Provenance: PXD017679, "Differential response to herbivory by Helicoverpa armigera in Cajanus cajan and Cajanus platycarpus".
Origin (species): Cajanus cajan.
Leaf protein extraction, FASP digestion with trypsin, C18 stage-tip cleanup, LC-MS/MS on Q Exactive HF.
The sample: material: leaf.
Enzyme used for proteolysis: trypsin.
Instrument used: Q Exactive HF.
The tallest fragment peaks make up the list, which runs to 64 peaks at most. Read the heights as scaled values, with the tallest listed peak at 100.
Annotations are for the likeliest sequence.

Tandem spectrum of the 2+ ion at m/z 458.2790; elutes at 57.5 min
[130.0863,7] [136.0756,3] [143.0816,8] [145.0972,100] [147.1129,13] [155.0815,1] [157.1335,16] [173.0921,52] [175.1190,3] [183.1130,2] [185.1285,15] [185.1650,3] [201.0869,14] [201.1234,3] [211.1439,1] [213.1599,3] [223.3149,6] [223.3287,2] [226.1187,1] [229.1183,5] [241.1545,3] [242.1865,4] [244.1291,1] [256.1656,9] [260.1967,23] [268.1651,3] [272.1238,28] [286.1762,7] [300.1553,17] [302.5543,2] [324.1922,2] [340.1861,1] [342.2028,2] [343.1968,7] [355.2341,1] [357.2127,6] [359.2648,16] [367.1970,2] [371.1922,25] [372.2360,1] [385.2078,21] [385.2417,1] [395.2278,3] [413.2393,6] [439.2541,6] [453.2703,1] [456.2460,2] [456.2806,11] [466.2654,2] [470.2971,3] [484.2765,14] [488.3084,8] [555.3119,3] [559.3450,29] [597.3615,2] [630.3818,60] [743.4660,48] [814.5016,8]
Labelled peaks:
mz,ion
147.1129,y(1)
260.1967,y(2)
359.2648,y(3)
488.3084,y(4)
559.3450,y(5)
630.3818,y(6)
743.4660,y(7)
372.2360,y(7)++
814.5016,y(8)
173.0921,b(2)
286.1762,b(3)
357.2127,b(4)
130.0863,y(1)-NH3
242.1865,y(2)-H2O
470.2971,y(4)-H2O
155.0815,b(2)-H2O
268.1651,b(3)-H2O
145.0972,a(2)
143.0816,int(AA)
157.1335,int(AL-CO)
185.1285,int(AL)
185.1650,int(VL-CO)
201.0869,int(AE)
201.1234,int(EV-CO)
213.1599,int(VL)
229.1183,int(EV)
256.1656,int(ALA)
272.1238,int(AAE)
300.1553,int(AEV)
324.1922,int(EVL-H2O)
342.2028,int(EVL)
371.1922,int(AAEV)
385.2078,int(LAAE)
413.2393,int(AEVL)
Top candidate: TALAAEVLK
Confidence in the match: 0.99
Mods: none; Calculated monoisotopic mass: 914.5437 Da; Bonds covered: 8 of 8; From protein: Tropinone reductase isogeny At1g07440 family (KK1_041695, A0A151R3N1); Residues: 201-209; Stretches of unproven order: none